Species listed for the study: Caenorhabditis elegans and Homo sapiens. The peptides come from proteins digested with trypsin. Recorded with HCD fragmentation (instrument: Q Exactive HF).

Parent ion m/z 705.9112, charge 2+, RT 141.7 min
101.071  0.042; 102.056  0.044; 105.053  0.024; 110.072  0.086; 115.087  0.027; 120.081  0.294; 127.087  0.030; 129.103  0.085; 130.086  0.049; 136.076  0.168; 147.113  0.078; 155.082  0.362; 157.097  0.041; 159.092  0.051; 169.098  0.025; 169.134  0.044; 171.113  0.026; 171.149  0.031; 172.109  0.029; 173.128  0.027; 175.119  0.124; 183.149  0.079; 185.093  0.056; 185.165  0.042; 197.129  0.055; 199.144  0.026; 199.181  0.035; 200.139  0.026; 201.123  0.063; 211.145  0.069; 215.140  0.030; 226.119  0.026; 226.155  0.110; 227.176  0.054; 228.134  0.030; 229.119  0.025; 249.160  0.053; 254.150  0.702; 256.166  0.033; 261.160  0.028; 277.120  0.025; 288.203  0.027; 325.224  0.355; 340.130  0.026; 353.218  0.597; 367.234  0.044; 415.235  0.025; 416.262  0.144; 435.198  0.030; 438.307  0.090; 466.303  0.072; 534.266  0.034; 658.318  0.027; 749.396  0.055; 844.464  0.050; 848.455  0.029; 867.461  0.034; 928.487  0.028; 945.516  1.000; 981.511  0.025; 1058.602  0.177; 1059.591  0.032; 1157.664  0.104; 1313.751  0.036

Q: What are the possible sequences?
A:
1) PGVVIPVFADQIR	almost certain, 99%

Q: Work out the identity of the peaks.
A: 101.071 [Q immonium] | 120.081 [F immonium] | 127.087 [a2] | 129.103 [internal-GV-CO] | 155.082 [b2] | 157.097 [internal-GV] | 169.134 [internal-PV-CO] | 171.149 [internal-VV-CO] | 175.119 [y1] | 183.149 [internal-IP-CO] | 197.129 [internal-PV] | 199.144 [internal-VV] | 211.145 [internal-IP] | 226.155 [a3] | 254.150 [b3] | 256.166 [internal-GVV] | 288.203 [y2] | 325.224 [a4] | 353.218 [b4] | 415.235 [internal-PVFA] | 416.262 [y3] | 438.307 [a5] | 466.303 [b5] | 658.318 [internal-PVFADQ] | 749.396 [y6] | 848.455 [y7] | 928.487 [y8-NH3] | 945.516 [y8] | 1058.602 [y9] | 1157.664 [y10] | 1313.751 [y12]

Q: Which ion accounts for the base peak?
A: The peak at m/z 945.516 is y8: the last 8 residues (PVFADQIR), charge 1+.